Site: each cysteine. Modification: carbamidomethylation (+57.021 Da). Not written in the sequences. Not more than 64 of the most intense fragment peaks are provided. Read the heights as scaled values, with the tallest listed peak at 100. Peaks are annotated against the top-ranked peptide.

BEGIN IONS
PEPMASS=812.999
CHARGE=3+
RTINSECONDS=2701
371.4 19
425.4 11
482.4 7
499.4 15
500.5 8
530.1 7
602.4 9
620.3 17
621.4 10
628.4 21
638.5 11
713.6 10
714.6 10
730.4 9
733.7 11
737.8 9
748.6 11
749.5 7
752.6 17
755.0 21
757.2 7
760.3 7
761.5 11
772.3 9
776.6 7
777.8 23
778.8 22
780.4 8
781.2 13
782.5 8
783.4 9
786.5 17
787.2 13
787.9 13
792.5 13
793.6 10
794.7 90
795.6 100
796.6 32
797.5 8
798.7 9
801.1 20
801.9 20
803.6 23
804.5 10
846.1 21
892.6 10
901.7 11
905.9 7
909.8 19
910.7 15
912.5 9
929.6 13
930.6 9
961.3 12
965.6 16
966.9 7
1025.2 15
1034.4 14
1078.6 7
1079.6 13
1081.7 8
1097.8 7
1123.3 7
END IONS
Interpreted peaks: y3 (371.4) | y4-NH3 (482.4) | y4 (499.4) | b6 (620.3) | y5 (628.4) | b7-H2O (730.4) | b14++ (755.0) | y13++ (794.7) | y7-NH3 (912.5) | y7 (929.6) | y7 isotope (930.6)
Putative peptide: SADCSVQTDDEDNADWEQPVR (secure, 99%)
PTMs: only the fixed ones; Share of listed intensity explained: 24%; Cleavages seen: 6 of 20; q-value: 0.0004; Protein match: Protein bassoon (Bsn, O88737); Species: Mus musculus; Neutral mass: 2435.975 Da

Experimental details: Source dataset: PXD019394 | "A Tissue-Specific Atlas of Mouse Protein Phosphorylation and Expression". The origin of the sample is Mus musculus. Recorded for this sample: run type: fraction series; material: brain; extract: whole proteome, in-gel tryptic digest; fraction: 1. Proteins were proteolysed with trypsin. Instrument: LTQ Orbitrap, CID. Expect fragment mass errors of up to 0.5 m/z.